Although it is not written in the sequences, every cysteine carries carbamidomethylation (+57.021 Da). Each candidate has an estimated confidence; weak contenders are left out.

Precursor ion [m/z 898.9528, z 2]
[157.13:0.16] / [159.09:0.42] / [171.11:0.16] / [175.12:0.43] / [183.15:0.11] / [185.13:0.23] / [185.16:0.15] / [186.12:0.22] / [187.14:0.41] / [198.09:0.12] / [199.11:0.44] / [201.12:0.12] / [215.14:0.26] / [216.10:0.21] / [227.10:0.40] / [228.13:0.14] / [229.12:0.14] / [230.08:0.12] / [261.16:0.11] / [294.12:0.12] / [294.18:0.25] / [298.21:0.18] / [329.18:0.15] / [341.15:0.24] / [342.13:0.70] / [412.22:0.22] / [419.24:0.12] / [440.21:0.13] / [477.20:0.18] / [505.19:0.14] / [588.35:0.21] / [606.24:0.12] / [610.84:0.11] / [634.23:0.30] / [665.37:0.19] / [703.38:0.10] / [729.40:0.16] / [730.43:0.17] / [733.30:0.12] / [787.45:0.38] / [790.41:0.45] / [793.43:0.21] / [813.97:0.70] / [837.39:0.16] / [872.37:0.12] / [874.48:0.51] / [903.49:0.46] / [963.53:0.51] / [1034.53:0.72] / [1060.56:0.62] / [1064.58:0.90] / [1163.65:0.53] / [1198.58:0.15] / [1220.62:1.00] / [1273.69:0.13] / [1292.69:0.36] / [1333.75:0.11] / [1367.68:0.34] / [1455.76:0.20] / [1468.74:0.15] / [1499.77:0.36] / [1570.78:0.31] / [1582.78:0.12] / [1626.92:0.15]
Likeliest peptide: TLNTFWMLSDVNLSR (confident, 99%)
Mods: none
Elemental formula: C80H125N21O24S
Calculated monoisotopic mass: 1795.8927 Da
Mass error: -0.9 ppm
Bonds covered: 10 of 14
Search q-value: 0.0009
Residues the ladder does not order: T1-L2, V11-S14
Identified fragments: 175.12 (y1); 588.35 (y5); 703.38 (y6); 790.41 (y7); 903.49 (y8); 1034.53 (y9); 1220.62 (y10); 1367.68 (y11); 1468.74 (y12); 1582.78 (y13); 215.14 (b2); 329.18 (b3); 412.22 (b4-H2O); 187.14 (a2); 159.09 (imm. W)

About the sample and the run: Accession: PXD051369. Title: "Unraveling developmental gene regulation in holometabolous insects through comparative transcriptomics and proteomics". The sample was obtained from Bombyx mori. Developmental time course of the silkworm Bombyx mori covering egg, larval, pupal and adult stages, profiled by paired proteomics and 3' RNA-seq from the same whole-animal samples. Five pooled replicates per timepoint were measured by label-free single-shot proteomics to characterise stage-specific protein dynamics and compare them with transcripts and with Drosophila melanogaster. Conditions of this sample: material: whole animal; time: pupa, day 3 post-pupation; stage: pupa. Protein cleavage by trypsin. These are HCD spectra acquired on Orbitrap Exploris 480.